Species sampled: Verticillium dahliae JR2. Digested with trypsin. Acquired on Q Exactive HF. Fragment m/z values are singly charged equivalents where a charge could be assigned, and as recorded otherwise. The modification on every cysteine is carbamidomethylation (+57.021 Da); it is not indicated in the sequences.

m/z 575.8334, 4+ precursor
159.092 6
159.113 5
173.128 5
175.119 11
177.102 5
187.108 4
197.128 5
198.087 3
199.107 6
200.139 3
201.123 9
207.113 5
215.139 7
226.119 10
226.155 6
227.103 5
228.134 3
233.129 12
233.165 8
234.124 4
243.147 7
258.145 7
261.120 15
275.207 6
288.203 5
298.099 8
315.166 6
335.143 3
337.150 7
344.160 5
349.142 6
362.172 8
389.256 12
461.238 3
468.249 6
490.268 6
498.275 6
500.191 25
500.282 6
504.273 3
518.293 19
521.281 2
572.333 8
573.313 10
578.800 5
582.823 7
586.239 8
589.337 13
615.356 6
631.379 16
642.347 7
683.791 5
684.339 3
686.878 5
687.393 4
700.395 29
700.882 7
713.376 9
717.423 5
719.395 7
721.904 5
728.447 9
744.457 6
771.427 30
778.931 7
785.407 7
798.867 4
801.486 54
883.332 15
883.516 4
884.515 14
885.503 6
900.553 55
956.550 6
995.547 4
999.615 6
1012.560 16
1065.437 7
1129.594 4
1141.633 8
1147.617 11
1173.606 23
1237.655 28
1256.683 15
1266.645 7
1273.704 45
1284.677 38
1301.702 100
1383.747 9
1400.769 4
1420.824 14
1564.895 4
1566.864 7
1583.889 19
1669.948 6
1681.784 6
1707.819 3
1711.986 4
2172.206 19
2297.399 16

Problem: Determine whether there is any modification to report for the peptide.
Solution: None.

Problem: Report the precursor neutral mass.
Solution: That works out to 2299.304 Da: (m/z − 1.00728) × 4.

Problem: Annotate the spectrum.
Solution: y2 +KK 275.21, y3 +N 389.26, y4 +E 518.29, y5 +I 631.38, y6 +L 744.46, y7 +G 801.49, y8 +V 900.55, y9 +V 999.62, y13 1420.82, y14 +Y 1583.89, y15 +K 1711.99, y19 2172.21, b2 +KP 226.16, b4 +YT 490.27, b5 +V 589.34, b6 +K 717.42, b10^2+ 582.82, b11 +H 1301.70, b12 +V 1400.77, b12^2+ 700.88, b14^2+ +VG 778.93, b15 +L 1669.95, b17^2+ +IE 956.55, y4-H2O 500.28, y8-NH3 883.52, y14-NH3 1566.86, b6-NH3 700.40, b10-NH3 1147.62, b11-NH3 1284.68, b11-H2O^2+ 642.35, b12-NH3 1383.75, a11 1273.70, int TV-CO 173.13, int LN-CO 200.14, int TV 201.12, int LN 228.13, int NK 243.15, int PYT-H2O 344.16, int PYT 362.17, int PYTV 461.24

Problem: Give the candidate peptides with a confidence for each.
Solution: {"KPYTVKYGLNHVVGLIENKK": "99%"}

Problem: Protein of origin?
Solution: 60S ribosomal protein L8 (BJF96_g85, A0A2J8CGX8), residues 130 to 149.

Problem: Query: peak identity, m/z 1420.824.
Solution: You are looking at y13 at m/z 1420.824, which corresponds to the last 13 residues (GLNHVVGLIENKK), charge 1+.

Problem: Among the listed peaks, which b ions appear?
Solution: b2, b4, b5, b6, b10, b11, b12, b14, b15 and b17.

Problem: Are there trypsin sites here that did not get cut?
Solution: Missed cleavage count: 2; located after K6 and K19.